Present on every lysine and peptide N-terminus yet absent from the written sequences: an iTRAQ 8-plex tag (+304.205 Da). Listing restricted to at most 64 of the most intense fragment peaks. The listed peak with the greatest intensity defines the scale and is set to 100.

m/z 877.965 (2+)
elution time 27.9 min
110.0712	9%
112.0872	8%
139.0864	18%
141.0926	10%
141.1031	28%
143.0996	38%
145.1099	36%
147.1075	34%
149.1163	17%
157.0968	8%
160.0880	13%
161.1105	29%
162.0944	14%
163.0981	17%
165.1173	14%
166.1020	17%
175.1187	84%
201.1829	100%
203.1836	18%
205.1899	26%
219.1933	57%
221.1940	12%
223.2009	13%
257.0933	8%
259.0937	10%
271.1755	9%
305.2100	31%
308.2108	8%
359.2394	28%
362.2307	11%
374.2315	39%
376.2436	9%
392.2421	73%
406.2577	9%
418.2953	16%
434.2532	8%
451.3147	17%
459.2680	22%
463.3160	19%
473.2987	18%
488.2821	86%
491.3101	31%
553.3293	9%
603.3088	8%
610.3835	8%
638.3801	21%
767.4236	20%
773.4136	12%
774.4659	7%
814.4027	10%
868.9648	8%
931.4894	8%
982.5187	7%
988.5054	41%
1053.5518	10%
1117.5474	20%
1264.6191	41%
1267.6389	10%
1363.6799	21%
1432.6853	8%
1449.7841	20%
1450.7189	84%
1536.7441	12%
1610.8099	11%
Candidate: SVFEGSAAVDEALR
Assignment confidence: 99%
Other candidates: nothing close
PTMs: only the fixed ones | Matched intensity: 42% | Backbone bonds with an ion: 11 of 13 | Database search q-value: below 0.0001 | From protein: Dmx-like 2 (A0A3Q1G2Q7) | Neutral mass: 1753.915 Da | Residues whose order the peaks leave open: S6-A7, A12-L13
Assignments:
488.2821	y4
175.1187	y1
392.2421	b1
988.5054	y10
1264.6191	y12
491.3101	b2
305.2100	cleaved tag
359.2394	y3
1363.6799	y13
638.3801	b3
1117.5474	y11
767.4236	b4
463.3160	a2
473.2987	b2-H2O
773.4136	y7
1053.5518	b8
1267.6389	b10
271.1755	y2-NH3
603.3088	y5
112.0872	immonium R-NH3
868.9648	p-H2O²⁺
931.4894	y9
610.3835	a3
982.5187	b7

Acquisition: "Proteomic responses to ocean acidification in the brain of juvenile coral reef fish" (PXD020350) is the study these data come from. The sample was sourced from Acanthochromis polyacanthus. The study examines how elevated CO2 (short-term, long-term developmental and inter-generational exposure) affects the brain proteome of 5-week-old juvenile spiny damselfish whose parents were either behaviourally sensitive or tolerant to elevated CO2. Pools of three brains per treatment and parental phenotype were labelled with iTRAQ 8-plex, giving two experiments (two family lines) each mixing four CO2 treatments for two parental phenotypes. The sample: material: whole brain; time: juvenile, 5 weeks old; extract: protein, tryptic peptides, SCX fractionated; mixed channels: control and elevated CO2 (short-term, long-term, inter-generational) for sensitive and tolerant parental phenotypes. Peptides were produced with trypsin as the protease. Acquisition instrument: Q Exactive HF.